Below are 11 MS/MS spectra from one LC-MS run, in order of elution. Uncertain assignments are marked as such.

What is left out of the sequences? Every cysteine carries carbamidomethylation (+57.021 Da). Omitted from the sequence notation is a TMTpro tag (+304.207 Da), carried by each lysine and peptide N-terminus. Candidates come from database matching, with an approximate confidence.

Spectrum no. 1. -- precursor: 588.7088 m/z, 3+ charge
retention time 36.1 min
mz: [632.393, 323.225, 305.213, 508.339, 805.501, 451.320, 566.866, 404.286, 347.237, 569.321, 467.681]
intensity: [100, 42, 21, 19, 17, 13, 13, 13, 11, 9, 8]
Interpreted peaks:
mz,ion
451.320,y1 +K
508.339,y2 +G
566.866,y7^2
404.286,b1 +V
632.393,b3 +LD
305.213,whole tag
Shortlist: {"VLDRRVVNGK": 0.90}
Elemental formula: C65[13C]14H140N20[15N]4O20 | Bonds covered: 4 of 9 | Observed mass: 1763.105 Da

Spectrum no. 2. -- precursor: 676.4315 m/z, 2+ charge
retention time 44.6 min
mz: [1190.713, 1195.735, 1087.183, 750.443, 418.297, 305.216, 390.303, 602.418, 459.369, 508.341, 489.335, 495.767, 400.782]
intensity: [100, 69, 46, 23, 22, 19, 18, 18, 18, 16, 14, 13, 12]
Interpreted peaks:
mz,ion
508.341,y2 +GK
750.443,y4 +NQ
418.297,b1 +L
489.335,b2 +A
602.418,b3 +L
390.303,a1
305.216,whole tag
Shortlist: {"LALNQGK": 0.55}
Observed mass: 1350.848 Da

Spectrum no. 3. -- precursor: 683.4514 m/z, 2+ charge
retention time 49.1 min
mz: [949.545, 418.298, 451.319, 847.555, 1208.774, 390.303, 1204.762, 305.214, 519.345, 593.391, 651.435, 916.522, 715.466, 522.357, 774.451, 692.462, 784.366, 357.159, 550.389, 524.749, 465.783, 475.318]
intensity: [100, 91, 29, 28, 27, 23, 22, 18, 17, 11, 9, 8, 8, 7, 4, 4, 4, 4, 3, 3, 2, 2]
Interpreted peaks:
mz,ion
451.319,y1 +K
550.389,y2 +V
651.435,y3 +T
847.555,y5 +PV
418.298,b1 +I
519.345,b2 +T
715.466,b4 +PV
390.303,a1
305.214,whole tag
Shortlist: {"ITPVTVK": 0.80}
Observed mass: 1364.888 Da

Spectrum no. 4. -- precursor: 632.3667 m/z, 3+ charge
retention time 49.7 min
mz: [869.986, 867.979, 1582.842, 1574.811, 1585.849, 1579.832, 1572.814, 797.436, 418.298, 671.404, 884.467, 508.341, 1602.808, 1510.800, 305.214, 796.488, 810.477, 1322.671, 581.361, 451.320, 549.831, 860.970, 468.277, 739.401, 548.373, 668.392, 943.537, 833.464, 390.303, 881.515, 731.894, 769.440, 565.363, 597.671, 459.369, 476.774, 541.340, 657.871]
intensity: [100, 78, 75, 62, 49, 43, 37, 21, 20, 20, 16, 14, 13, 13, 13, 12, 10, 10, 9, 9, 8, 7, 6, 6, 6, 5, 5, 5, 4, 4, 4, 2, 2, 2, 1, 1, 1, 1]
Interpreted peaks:
mz,ion
451.320,y1 +K
508.341,y2 +G
671.404,y3 +Y
549.831,y7^2
657.871,y9^2 +SE
739.401,y10^2 +Y
418.298,b1 +L
581.361,b2 +Y
668.392,b3 +S
797.436,b4 +E
884.467,b5 +S
810.477,y4-17
881.515,y5-17
390.303,a1
769.440,a4
305.214,whole tag
Shortlist: {"LYSESLARYGK": 0.99}
Elemental formula: C74[13C]14H141N17[15N]4O24 | Bonds covered: 8 of 10 | Observed mass: 1894.078 Da

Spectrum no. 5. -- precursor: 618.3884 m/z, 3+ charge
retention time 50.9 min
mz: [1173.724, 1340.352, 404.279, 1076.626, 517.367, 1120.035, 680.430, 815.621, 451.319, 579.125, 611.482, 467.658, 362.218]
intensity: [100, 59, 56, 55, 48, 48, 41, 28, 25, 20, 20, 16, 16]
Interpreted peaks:
mz,ion
451.319,y1 +K
1173.724,y8
404.279,b1 +V
517.367,b2 +I
680.430,b3 +Y
1076.626,b7
Shortlist: {"VIYPAVEGRIK": 0.99}
Elemental formula: C74[13C]14H147N17[15N]4O21 | Bonds covered: 5 of 10 | Observed mass: 1852.143 Da

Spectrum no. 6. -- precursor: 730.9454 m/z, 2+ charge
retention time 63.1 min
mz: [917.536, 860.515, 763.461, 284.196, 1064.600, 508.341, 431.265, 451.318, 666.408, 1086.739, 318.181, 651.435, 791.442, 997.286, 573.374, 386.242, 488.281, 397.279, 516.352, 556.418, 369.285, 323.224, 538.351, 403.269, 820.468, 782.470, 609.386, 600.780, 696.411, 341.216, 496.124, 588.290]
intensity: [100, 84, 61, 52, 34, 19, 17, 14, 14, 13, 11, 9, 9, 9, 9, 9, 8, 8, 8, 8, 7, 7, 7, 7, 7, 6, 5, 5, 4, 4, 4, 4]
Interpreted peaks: none made
Shortlist: unidentified
Observed mass: 1459.876 Da

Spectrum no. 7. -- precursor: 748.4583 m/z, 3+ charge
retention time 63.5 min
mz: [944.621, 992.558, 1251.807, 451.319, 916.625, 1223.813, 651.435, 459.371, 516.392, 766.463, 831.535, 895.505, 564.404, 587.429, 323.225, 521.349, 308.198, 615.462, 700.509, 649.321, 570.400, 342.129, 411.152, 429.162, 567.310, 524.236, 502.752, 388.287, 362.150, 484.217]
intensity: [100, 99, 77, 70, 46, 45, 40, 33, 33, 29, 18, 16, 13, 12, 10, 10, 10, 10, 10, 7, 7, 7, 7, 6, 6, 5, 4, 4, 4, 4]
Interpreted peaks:
mz,ion
451.319,y1 +K
564.404,y2 +I
651.435,y3 +S
766.463,y4 +D
895.505,y5 +E
992.558,y6 +P
831.535,b5
944.621,b6 +L
1251.807,b9 +PPL
916.625,a6
1223.813,a9
308.198,int LPP
342.129,int PED
429.162,int PEDS
649.321,int PPLPED
Shortlist: {"RSILGLPPLPEDSIK": 0.99}
Elemental formula: C90[13C]14H177N21[15N]4O28 | Bonds covered: 8 of 14 | Observed mass: 2242.353 Da

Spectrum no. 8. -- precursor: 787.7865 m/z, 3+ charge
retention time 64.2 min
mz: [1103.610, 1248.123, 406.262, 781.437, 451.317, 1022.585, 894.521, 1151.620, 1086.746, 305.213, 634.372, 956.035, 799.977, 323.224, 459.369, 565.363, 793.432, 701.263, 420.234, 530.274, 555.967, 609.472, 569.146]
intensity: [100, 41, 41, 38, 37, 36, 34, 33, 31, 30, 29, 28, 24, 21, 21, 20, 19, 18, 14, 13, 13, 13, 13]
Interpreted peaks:
mz,ion
451.317,y1 +K
565.363,y2 +N
406.262,b1 +T
634.372,b3 +VE
781.437,b4 +F
894.521,b5 +L
1022.585,b6 +Q
1151.620,b7 +E
956.035,b13^2
305.213,whole tag
Shortlist: {"TVEFLQEYIVNRNK": 0.99}
Elemental formula: C95[13C]14H175N23[15N]4O30 | Bonds covered: 8 of 13 | Observed mass: 2360.338 Da

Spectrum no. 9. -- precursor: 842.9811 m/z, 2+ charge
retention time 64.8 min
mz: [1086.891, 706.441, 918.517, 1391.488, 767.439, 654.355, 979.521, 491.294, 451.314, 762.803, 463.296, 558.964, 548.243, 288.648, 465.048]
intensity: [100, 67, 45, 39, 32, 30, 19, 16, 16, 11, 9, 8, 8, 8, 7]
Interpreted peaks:
mz,ion
451.314,y1 +K
706.441,y4 +PTG
918.517,y6 +PD
491.294,b1 +W
654.355,b2 +Y
767.439,b3 +I
979.521,b5 +PD
463.296,a1
Shortlist: {"WYIPDPTGK": 0.99}
Elemental formula: C68[13C]14H123N13[15N]4O20 | Bonds covered: 5 of 8 | Observed mass: 1683.948 Da

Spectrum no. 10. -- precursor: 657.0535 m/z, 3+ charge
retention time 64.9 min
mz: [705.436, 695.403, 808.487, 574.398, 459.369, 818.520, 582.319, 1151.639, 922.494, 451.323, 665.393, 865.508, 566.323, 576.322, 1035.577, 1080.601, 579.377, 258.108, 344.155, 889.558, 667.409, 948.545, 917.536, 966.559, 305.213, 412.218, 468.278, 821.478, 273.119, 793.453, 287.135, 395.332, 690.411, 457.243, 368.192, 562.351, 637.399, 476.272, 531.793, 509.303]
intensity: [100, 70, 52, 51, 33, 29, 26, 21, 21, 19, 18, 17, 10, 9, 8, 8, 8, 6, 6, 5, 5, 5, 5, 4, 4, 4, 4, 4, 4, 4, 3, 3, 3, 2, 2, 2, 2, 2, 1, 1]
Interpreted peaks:
mz,ion
451.323,y1 +K
579.377,y2 +Q
821.478,y4 +NQ
509.303,b2 +FG
566.323,b3 +G
665.393,b4 +V
793.453,b5 +Q
922.494,b6 +E
1035.577,b7 +L
562.351,y2-17
690.411,y3-17
917.536,y5-17
637.399,a4
305.213,whole tag
Shortlist: {"FGGVQELLNQQK": 0.95}
Elemental formula: C76[13C]14H147N19[15N]4O25 | Bonds covered: 9 of 11 | Observed mass: 1968.139 Da

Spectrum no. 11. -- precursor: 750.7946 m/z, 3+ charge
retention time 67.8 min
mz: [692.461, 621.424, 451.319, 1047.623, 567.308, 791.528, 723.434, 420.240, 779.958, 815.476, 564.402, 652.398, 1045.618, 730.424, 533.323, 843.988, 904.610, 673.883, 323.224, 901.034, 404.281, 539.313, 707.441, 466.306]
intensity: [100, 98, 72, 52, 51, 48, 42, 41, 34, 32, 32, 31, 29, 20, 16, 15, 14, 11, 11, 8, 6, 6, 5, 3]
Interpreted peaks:
mz,ion
451.319,y1 +K
564.402,y2 +L
621.424,y3 +G
692.461,y4 +A
791.528,y5 +V
904.610,y6 +L
404.281,b1 +V
533.323,b2 +E
673.883,b9^2
730.424,b10^2 +L
779.958,b11^2 +V
815.476,b12^2 +A
843.988,b13^2 +G
Shortlist: {"VEERNTISLLVAGLK": 0.99}
Elemental formula: C88[13C]14H178N22[15N]4O29 | Bonds covered: 8 of 14 | Observed mass: 2249.362 Da

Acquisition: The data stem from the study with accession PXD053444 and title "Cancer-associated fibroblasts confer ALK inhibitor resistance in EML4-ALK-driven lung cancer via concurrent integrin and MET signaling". The biological source of the sample is Homo sapiens. Experimental condition: run type: fraction series; extract: whole proteome (no phospho-enrichment); tmt channels: vehicle (DMSO) or ALK inhibitor (AL1), monoculture or coculture with fibroblasts, 4 replicates each; fraction: 23. Proteins were cut into peptides with trypsin. Instrument = Q Exactive.